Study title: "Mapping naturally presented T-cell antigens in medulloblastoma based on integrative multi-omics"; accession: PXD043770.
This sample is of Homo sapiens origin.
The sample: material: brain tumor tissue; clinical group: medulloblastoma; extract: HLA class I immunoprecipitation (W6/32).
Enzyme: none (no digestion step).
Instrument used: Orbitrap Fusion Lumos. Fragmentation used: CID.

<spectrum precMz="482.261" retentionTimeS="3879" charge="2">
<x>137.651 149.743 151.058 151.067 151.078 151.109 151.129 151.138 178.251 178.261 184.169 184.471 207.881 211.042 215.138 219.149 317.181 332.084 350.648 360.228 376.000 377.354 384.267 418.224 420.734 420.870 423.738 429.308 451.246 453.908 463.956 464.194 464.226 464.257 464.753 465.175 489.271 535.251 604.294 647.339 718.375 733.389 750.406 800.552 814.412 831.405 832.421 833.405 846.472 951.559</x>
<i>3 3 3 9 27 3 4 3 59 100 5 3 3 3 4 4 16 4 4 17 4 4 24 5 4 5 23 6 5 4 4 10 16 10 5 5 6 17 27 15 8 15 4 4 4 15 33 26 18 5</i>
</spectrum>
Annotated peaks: b8 (832.421), y6 (604.294), b3 (360.228), y3 (317.181), b6 (647.339), b7 (718.375), b4 (489.271), y4 (418.224), b8-18 (814.412), a2 (219.149)
Leading candidate: FVIEGTANL (prob. 99%)
Molecular formula: C44H70N10O14; Calculated monoisotopic mass: 962.5073 Da; Share of listed intensity explained: 22%; Bond coverage: 6 of 8; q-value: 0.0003; Order not fixed by the main ion series: F1-I3